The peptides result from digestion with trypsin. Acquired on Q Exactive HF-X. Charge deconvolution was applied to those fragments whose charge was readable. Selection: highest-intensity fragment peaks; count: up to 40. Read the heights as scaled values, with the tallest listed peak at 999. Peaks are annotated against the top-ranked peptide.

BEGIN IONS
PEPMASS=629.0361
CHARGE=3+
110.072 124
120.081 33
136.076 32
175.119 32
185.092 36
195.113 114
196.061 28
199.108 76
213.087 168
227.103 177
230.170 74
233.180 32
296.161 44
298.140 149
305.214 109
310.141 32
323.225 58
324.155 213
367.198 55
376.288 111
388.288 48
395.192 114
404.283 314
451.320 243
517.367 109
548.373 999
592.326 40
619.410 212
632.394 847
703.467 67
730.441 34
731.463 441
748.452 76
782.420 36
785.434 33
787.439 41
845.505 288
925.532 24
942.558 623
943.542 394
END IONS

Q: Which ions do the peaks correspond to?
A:
| m/z | ion |
|---|---|
| 451.320 | y1 +K[TMTpro] |
| 548.373 | y2 +P |
| 619.410 | y3 +A |
| 748.452 | y4 +E |
| 845.505 | y5 +P |
| 942.558 | y6 +P |
| 404.283 | b1 +[TMTpro]-V |
| 517.367 | b2 +I |
| 632.394 | b3 +D |
| 731.463 | b4 +V |
| 943.542 | b6 +PD |
| 730.441 | y4-H2O |
| 925.532 | b6-H2O |
| 376.288 | a1 |
| 703.467 | a4 |
| 185.092 | PD-CO internal |
| 195.113 | PP internal |
| 199.108 | PE-CO internal |
| 213.087 | PD internal |
| 227.103 | PE internal |
| 298.140 | PEA internal |
| 310.141 | PDP internal |
| 324.155 | PPE internal |
| 395.192 | PPEA internal |
| 305.214 | tag ion |

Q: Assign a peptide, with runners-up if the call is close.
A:
1. [TMTpro]-VIDVPDPPEAPK[TMTpro] (confidence 99%)

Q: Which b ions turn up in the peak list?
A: b1, b2, b3, b4 and b6.